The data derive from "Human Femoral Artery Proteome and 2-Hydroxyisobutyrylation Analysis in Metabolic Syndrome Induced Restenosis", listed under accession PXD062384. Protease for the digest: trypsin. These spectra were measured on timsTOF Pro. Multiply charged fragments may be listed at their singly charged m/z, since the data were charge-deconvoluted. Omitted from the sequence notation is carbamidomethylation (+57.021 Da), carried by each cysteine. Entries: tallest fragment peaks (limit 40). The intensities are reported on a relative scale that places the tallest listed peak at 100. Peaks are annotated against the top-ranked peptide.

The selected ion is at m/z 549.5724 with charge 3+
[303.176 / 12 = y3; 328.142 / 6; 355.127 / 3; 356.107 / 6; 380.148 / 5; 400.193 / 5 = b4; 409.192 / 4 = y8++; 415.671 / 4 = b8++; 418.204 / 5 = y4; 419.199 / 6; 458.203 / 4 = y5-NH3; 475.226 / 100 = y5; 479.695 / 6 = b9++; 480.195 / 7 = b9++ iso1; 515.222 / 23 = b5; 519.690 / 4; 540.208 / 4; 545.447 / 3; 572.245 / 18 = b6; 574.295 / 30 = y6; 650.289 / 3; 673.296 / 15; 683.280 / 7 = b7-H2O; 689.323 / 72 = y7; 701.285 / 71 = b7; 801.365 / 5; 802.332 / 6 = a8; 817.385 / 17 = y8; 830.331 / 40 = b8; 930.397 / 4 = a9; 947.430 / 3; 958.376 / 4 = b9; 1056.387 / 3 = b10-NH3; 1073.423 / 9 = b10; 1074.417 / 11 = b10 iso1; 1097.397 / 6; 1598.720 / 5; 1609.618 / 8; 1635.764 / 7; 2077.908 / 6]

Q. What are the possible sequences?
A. REGGDGEEQDVGDAGR - 0.99

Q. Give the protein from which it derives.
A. Leucine-rich repeat-containing protein 47 (LRRC47, Q8N1G4), residues 291 to 306.

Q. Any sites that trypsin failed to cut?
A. 1 missed: after R1.

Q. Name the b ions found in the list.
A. b4, b5, b6, b7, b8, b9 and b10.